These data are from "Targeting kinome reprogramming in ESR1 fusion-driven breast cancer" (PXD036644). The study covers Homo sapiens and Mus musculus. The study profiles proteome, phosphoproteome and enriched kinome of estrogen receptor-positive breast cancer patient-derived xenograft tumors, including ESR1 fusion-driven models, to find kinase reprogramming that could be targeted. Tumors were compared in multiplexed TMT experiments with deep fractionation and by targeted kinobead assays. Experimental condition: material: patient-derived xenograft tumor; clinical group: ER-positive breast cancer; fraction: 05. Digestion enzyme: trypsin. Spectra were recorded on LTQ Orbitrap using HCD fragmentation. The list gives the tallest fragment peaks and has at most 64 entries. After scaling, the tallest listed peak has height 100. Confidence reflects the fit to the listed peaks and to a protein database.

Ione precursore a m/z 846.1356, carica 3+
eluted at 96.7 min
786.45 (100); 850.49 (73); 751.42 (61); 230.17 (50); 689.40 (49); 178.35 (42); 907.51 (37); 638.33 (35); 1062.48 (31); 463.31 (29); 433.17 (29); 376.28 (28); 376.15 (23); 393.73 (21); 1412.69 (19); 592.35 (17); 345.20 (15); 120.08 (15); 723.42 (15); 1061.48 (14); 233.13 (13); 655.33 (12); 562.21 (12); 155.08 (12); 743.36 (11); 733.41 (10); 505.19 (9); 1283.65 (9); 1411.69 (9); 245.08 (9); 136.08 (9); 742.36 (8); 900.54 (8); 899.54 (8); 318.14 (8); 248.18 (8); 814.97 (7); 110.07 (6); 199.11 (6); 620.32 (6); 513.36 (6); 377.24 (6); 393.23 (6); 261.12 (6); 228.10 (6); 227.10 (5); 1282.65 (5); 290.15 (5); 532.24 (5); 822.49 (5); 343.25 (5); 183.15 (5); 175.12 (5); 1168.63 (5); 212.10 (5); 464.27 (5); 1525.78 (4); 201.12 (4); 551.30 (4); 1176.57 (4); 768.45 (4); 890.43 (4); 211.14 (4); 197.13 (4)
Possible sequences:
1. (+229.16)-FSSSIVGPYDEIILPPESK(+229.16) (99%)
Mods: a TMT 6/10/11-plex tag on the N-terminus and a TMT 6/10/11-plex tag on K19 | Formula: C112[13C]8H188N22[15N]2O35 | Monoisotopic mass: 2535.3878 Da | Precursor mass error: -1.1 ppm | Backbone bonds with an ion: 15 of 18 | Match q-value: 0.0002 | Organism: Mus musculus | Neutral mass: 2535.385 Da | Order not shown by the fragments: P8-D10
Fragment ions: 786.45 y5, 850.49 b6, 751.42 b5, 230.17 tag ion, 689.40 y4, 907.51 b7, 638.33 b4, 463.31 y2, 433.17 internal GPYD, 376.28 y1, 376.15 internal PYD, 393.73 y5²⁺, 592.35 y3, 345.20 y4²⁺, 120.08 immonium F, 723.42 a5, 233.13 internal PY-CO, 155.08 internal GP, 733.41 b5-H2O, 505.19 internal PYDE, 1411.69 b11, 245.08 internal DE, 136.08 immonium Y, 900.54 y6 iso1, 899.54 y6, 318.14 internal GPY, 199.11 internal PE-CO, 620.32 b4-H2O, 377.24 b1, 261.12 internal PY, 227.10 internal PE, 1282.65 b10, 822.49 a6, 183.15 internal LP-CO, 464.27 b2, 201.12 internal SI, 551.30 b3, 768.45 y5-H2O, 211.14 internal LP